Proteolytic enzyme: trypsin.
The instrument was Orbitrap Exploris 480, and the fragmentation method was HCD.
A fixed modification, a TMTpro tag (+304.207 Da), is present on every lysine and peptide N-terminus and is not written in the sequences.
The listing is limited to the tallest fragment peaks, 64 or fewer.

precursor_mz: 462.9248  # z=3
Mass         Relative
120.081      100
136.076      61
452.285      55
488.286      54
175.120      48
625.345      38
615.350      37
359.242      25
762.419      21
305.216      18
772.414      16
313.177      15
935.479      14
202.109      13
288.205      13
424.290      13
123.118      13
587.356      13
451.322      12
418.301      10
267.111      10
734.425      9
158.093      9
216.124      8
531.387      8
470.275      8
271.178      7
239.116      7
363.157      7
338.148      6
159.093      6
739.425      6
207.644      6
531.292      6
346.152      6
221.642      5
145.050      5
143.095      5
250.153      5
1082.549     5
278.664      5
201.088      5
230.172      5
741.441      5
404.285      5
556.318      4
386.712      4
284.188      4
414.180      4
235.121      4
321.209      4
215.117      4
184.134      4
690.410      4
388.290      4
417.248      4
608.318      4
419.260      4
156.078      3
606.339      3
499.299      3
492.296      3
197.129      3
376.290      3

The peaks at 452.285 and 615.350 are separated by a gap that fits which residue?
A difference of 163.065 is observed; it matches tyrosine (Y), residue mass 163.063.

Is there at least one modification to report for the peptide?
No modification to report.

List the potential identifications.
FYFHEALR
Estimated probability: 0.99

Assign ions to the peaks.
120.081 → F immonium
136.076 → Y immonium
158.093 → y1-17
175.120 → y1
201.088 → EA internal
239.116 → HE-28 internal
267.111 → HE internal
271.178 → y2-17
288.205 → y2
305.216 → tag ion
313.177 → y5^2+
338.148 → HEA internal
359.242 → y3
386.712 → y6^2+
414.180 → FHE internal
424.290 → a1
452.285 → b1
470.275 → y4-18
488.286 → y4
587.356 → a2
608.318 → y5-17
615.350 → b2
625.345 → y5
734.425 → a3
762.419 → b3
772.414 → y6
935.479 → y7

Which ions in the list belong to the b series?
b1, b2 and b3.

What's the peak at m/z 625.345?
Ion: y5. m/z: 625.345. Corresponds to the last 5 residues (HEALR), charge 1+.

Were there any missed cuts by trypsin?
Missed cleavages: none.